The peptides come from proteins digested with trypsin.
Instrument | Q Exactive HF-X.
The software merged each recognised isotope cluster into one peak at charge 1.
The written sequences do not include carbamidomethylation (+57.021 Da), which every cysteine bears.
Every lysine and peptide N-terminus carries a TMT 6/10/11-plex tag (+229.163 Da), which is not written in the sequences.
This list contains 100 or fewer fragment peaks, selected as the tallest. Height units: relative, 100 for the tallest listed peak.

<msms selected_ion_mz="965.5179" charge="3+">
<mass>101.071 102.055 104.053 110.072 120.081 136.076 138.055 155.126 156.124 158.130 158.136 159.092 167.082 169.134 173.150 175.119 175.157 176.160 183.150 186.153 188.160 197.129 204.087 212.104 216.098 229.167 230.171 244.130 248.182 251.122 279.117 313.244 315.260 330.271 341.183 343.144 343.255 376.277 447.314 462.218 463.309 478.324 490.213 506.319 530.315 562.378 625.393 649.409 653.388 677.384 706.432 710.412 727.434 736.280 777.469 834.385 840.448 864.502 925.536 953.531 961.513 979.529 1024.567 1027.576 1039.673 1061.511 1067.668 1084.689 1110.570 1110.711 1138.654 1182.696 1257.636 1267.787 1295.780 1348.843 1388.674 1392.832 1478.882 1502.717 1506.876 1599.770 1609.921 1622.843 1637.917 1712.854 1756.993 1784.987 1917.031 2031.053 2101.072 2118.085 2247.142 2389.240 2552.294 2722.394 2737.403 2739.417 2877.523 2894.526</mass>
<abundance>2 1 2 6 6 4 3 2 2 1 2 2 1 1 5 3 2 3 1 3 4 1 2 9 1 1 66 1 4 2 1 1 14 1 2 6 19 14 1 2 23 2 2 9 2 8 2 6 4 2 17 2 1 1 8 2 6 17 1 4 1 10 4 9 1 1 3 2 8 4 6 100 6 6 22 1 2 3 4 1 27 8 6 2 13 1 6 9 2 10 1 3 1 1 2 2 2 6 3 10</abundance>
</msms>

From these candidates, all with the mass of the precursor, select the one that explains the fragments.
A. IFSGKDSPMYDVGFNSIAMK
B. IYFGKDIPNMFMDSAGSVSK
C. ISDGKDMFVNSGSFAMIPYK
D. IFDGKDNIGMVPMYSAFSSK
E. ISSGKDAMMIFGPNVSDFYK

Chosen: B (IYFGKDIPNMFMDSAGSVSK). Matched ions (b and y): 3 for A, 29 for B, 3 for C, 4 for D and 3 for E.

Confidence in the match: 99%
Assigned peaks:
imm M	104.053
imm F	120.081
imm Y	136.076
internal PN	212.104
internal SAG	216.098
intact tag	230.171
internal GSV	244.130
internal MF-CO	251.122
internal MF	279.117
a1	315.260
internal PNM	343.144
b1	343.255
y1	376.277
y2	463.309
a2	478.324
internal PNMF	490.213
b2	506.319
internal GKD	530.315
y3	562.378
a3	625.393
y4	649.409
b3	653.388
internal FGKD	677.384
y5	706.432
b4	710.412
internal PNMFMD	736.280
y6	777.469
y7	864.502
y8-H2O	961.513
y8	979.529
a5	1039.673
b5	1067.668
y9	1110.570
b6	1182.696
y10	1257.636
a7	1267.787
b7	1295.780
y11	1388.674
b8	1392.832
a9	1478.882
y12	1502.717
b9	1506.876
y13	1599.770
a10	1609.921
b10	1637.917
y14	1712.854
a11	1756.993
b11	1784.987
b13	2031.053
b14-NH3	2101.072
b14	2118.085
y18	2389.240
y19	2552.294